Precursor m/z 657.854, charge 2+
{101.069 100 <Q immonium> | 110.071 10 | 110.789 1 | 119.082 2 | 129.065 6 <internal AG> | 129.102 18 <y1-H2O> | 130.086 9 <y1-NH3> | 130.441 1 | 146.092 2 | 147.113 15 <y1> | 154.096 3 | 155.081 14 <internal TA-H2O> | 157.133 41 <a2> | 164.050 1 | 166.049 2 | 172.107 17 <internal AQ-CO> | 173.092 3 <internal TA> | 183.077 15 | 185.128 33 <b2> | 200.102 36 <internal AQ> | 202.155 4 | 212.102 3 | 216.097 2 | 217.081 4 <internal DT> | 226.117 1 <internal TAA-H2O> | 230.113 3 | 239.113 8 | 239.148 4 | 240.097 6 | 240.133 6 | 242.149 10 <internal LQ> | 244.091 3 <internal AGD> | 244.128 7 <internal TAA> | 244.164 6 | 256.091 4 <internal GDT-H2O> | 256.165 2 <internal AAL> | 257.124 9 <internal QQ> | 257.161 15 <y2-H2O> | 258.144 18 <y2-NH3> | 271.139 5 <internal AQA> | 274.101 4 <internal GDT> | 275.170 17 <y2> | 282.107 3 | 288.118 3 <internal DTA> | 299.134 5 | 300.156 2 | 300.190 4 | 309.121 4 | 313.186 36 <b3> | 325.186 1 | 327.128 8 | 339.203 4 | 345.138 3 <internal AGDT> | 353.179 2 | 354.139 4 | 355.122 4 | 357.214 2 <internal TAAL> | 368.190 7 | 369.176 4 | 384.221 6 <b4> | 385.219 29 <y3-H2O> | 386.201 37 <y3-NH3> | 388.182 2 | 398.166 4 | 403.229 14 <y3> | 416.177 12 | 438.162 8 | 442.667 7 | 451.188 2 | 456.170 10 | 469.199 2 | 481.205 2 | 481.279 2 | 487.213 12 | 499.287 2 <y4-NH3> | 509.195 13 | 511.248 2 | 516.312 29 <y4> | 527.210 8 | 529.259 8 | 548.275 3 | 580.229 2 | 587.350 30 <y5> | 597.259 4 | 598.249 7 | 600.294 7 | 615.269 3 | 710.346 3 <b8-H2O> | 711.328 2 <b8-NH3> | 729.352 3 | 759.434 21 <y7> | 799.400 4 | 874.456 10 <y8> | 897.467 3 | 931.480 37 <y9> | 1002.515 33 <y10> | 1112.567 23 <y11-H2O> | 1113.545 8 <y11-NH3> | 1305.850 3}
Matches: {"LAQAGDTAALQQK": "confident"}
Modified residues: none | Calculated mass: 1313.6939 Da | Matched intensity: 73% | Bond coverage: 10 of 12 | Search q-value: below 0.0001 | Observed mass: 1313.693 Da | Stretches of unproven order: L1-A2, T7-A8

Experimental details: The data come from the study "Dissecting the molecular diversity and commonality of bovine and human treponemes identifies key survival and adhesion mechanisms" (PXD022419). Conditions of this sample: material: cell pellet. The digestion used trypsin. Spectra were acquired on Q Exactive.